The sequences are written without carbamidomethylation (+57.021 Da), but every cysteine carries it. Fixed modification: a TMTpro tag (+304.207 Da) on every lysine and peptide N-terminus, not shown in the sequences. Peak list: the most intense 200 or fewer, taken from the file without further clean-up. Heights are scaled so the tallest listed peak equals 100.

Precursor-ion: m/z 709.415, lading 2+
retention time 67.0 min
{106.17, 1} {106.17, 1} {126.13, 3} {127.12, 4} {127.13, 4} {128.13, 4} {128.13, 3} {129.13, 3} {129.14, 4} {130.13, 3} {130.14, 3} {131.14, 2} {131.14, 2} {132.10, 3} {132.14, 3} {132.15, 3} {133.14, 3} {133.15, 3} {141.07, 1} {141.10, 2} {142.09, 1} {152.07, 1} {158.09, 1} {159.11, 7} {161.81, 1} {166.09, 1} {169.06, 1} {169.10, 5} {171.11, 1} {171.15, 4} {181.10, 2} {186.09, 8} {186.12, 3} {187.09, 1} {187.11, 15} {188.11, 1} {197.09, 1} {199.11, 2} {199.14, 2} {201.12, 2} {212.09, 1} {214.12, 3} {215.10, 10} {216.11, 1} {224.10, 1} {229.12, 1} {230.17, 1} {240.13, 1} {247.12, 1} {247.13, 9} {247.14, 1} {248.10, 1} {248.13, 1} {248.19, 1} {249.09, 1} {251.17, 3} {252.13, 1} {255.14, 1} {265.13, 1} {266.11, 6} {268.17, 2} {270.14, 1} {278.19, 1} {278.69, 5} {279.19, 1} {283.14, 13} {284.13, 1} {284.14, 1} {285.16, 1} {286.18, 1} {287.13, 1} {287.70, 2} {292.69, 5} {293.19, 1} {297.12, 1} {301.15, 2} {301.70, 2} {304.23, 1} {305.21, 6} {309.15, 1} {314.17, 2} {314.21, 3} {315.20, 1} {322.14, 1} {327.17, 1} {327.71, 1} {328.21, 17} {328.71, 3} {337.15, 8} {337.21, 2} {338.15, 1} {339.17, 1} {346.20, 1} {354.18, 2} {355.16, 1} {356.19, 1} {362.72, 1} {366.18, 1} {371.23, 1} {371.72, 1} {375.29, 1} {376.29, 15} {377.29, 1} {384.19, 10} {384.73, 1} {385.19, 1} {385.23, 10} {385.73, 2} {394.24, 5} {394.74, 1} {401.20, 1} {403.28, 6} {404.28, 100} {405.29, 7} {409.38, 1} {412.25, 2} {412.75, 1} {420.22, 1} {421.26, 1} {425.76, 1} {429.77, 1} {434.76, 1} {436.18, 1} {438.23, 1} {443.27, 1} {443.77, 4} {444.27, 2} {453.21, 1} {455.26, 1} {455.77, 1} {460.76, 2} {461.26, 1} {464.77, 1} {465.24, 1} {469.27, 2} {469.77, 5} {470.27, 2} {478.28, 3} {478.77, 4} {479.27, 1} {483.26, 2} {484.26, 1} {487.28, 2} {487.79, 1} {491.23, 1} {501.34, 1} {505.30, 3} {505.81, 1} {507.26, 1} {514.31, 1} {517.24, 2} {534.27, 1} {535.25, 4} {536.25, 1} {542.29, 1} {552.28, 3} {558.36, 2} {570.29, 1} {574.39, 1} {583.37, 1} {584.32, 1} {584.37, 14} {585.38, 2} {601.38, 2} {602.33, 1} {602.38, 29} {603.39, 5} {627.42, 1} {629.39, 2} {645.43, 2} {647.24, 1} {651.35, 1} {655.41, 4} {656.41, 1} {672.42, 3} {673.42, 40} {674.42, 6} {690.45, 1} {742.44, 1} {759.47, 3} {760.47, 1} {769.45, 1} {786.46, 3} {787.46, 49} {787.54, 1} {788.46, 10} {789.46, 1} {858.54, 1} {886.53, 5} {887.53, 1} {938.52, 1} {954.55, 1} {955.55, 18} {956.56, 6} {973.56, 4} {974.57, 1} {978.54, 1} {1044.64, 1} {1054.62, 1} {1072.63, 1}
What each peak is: 247.13 y2 +DL, 346.20 y3 +V, 404.28 b1 +V, 501.34 b2 +P, 602.38 b3 +T, 673.42 b4 +A, 787.46 b5 +N, 886.53 b6 +V, 973.56 b7 +S, 1072.63 b8 +V, 229.12 y2-H2O, 584.37 b3-H2O, 655.41 b4-H2O, 769.45 b5-H2O, 955.55 b7-H2O, 1054.62 b8-H2O, 376.29 a1, 574.39 a3, 645.43 a4, 759.47 a5, 858.54 a6, 1044.64 a8, 158.09 int AN-CO, 159.11 int VS-CO, 169.10 int VS-H2O, 171.11 int PT-CO, 171.15 int VV-CO, 181.10 int PT-H2O, 186.09 int AN, 186.12 int NV-CO, 187.11 int VS, 199.11 int PT, 199.14 int VV, 214.12 int NV, 215.10 int VD, 252.13 int PTA-H2O, 268.17 int VSV-H2O, 270.14 int PTA, 283.14 int NVS-H2O, 285.16 int ANV, 286.18 int VSV, 287.13 int TAN, 301.15 int NVS, 314.17 int VVD, 384.19 int PTAN, 401.20 int SVVD, 483.26 int PTANV, 570.29 int PTANVS, 305.21 tag ion, 126.13 tag reporter, 127.12 tag reporter, 127.13 tag reporter, 128.13 tag reporter, 128.13 tag reporter, 129.13 tag reporter, 129.14 tag reporter, 130.13 tag reporter, 130.14 tag reporter, 131.14 tag reporter, 131.14 tag reporter, 132.14 tag reporter, 132.15 tag reporter, 133.14 tag reporter, 133.15 tag reporter, 187.09 int AN isotope, 188.11 int VS isotope, 216.11 int VD isotope, 248.13 y2 isotope, 284.14 int NVS-H2O isotope, 377.29 a1 isotope, 385.19 int PTAN isotope, 405.29 b1 isotope, 484.26 int PTANV isotope, 585.38 b3-H2O isotope, 603.39 b3 isotope, 656.41 b4-H2O isotope, 674.42 b4 isotope, 760.47 a5 isotope, 788.46 b5 isotope, 789.46 b5 2nd isotope, 887.53 b6 isotope, 956.56 b7-H2O isotope, 974.57 b7 isotope
Ranked matches: {"VPTANVSVVDL": "99%"}
Theoretical neutral mass: 1416.8149 Da
Backbone bonds with an ion: 9 of 10
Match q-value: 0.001
From protein: Glyceraldehyde-3-phosphate dehydrogenase (GAPDH, P04406)
Residues: 235-245
Measured neutral mass: 1416.815 Da
Specificity: one end was not made by the enzyme

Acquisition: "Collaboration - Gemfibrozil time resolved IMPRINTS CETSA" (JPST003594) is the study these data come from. Sample organism: Homo sapiens. Time-resolved IMPRINTS-CETSA (thermal shift proteomics) study of PC3 prostate cancer cells treated with 1 mM gemfibrozil, to find proteins whose thermal stability changes over time after treatment. DMSO control and four treatment times (30 min, 2 h, 6 h, 12 h) in three biological replicates were TMT16-multiplexed per heating temperature and fractionated before LC-MS. Experimental condition: strain: PC3; fraction: 8. Protein digestion was performed with trypsin. Setup: Q Exactive, HCD.